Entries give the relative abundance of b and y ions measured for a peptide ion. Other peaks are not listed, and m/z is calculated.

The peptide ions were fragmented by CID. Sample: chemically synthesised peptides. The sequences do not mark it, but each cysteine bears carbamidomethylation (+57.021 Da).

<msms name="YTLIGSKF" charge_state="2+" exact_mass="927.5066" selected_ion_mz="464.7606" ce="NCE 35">
<mz>166.086 219.621 265.118 276.163 294.181 332.705 378.202 381.213 382.221 383.229 438.235 491.286 548.308 551.319 635.340 664.403 763.435 765.451</mz>
<intensity>0.50 0.05 0.43 0.05 0.12 0.05 0.18 0.30 0.40 0.15 0.98 0.30 0.02 0.60 0.10 1.00 0.70 0.18</intensity>
<ion>"y(1)" "y(4)²⁺" "b(2)" "y(5)²⁺" "y(2)" "y(6)²⁺" "b(3)" "y(3)" "b(7)²⁺" "y(7)²⁺" "y(4)" "b(4)" "b(5)" "y(5)" "b(6)" "y(6)" "b(7)" "y(7)"</ion>
</msms>

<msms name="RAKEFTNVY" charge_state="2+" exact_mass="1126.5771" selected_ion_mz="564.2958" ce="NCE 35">
<mz>182.081 228.146 281.150 356.240 367.203 395.193 424.225 450.727 473.759 485.283 496.240 632.352 643.309 733.399 847.442 946.510</mz>
<intensity>0.03 0.05 0.07 0.08 0.04 0.01 0.08 0.34 1.00 0.10 0.03 0.10 0.01 0.10 0.11 0.04</intensity>
<ion>"y(1)" "b(2)" "y(2)" "b(3)" "b(6)²⁺" "y(3)" "b(7)²⁺" "y(7)²⁺" "b(8)²⁺" "b(4)" "y(4)" "b(5)" "y(5)" "b(6)" "b(7)" "b(8)"</ion>
</msms>

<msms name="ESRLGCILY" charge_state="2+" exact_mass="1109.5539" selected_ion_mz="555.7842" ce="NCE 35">
<mz>182.081 243.637 295.165 373.183 408.249 465.247 486.267 543.289 568.280 625.301 703.319 738.385 816.403 894.487 929.487</mz>
<intensity>0.21 0.01 0.25 0.06 0.21 1.00 0.04 0.04 0.02 0.01 0.09 0.04 0.48 0.02 0.41</intensity>
<ion>"y(1)" "b(4)²⁺" "y(2)" "b(3)" "y(3)" "b(8)²⁺" "b(4)" "b(5)" "y(4)" "y(5)" "b(6)" "y(6)" "b(7)" "y(7)" "b(8)"</ion>
</msms>